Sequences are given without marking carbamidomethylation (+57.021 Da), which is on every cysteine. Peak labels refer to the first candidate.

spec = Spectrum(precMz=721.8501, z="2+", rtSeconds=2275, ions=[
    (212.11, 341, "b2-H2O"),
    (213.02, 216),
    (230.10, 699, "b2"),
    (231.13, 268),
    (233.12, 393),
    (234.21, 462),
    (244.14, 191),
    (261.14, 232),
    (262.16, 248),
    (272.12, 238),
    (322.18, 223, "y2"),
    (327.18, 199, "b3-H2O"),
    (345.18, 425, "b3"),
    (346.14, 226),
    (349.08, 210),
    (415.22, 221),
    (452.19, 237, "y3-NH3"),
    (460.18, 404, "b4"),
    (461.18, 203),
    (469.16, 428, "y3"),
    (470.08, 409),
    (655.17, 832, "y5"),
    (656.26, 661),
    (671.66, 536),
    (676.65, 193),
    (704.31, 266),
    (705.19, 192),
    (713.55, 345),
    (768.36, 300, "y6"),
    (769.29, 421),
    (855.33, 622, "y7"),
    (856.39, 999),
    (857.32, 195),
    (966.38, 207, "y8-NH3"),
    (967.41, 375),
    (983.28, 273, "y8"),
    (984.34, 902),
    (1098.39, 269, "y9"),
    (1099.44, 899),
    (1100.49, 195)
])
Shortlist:
- TKDDQSLGEFFR (confident)
Modifications: none; Theoretical neutral mass: 1441.6838 Da; Precursor error: +1.3 ppm; Backbone bonds with an ion: 8 of 11; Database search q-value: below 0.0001; Organism: Bacillus subtilis

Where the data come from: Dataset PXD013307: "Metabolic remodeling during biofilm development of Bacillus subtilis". The sample is from Bacillus subtilis subsp. subtilis NCIB 3610 = ATCC 6051 = DSM 10. Experimental condition: strain: NCIB 3610; material: pellicle biofilm cells; time: 32 h. Enzymatic digestion was performed using trypsin. Fragmentation mode: HCD. Fragment m/z values are accurate only to about 0.5.